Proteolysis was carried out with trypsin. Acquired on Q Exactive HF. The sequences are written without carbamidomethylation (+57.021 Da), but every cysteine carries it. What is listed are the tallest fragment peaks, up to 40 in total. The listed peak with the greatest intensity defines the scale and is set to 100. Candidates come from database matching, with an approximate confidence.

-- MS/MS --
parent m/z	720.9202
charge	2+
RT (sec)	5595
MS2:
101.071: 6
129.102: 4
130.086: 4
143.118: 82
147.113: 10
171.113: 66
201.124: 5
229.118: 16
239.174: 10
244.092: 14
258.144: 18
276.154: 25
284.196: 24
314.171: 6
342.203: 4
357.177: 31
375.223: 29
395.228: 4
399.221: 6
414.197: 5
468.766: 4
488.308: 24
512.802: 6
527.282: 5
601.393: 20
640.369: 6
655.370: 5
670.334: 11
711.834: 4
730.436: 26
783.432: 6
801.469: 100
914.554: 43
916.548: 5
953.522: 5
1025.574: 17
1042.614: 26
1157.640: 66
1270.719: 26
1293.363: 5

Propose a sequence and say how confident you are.
GILDQLAEILVEK (prob. 99%)

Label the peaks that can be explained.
{"imm. Q": 101.071, "y(1)-H2O": 129.102, "y(1)-NH3": 130.086, "a(2)": 143.118, "y(1)": 147.113, "b(2)": 171.113, "int(LD-CO)": 201.124, "int(LD)": 229.118, "int(DQ)": 244.092, "y(2)-H2O": 258.144, "y(2)": 276.154, "b(3)": 284.196, "int(LAE)": 314.171, "int(ILD)": 342.203, "int(LDQ)": 357.177, "y(3)": 375.223, "b(4)": 399.221, "y(4)": 488.308, "y(9)-H2O(2+)": 512.802, "b(5)": 527.282, "y(5)": 601.393, "b(6)": 640.369, "y(6)": 730.436, "y(7)": 801.469, "y(8)": 914.554, "b(9)": 953.522, "y(9)": 1042.614, "y(10)": 1157.640, "y(11)": 1270.719}

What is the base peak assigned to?
m/z 801.469 is identified as y(7), representing the last 7 residues (AEILVEK), charge 1+.

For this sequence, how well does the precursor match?
A theoretical m/z of 720.9190 puts the error at +1.6 ppm.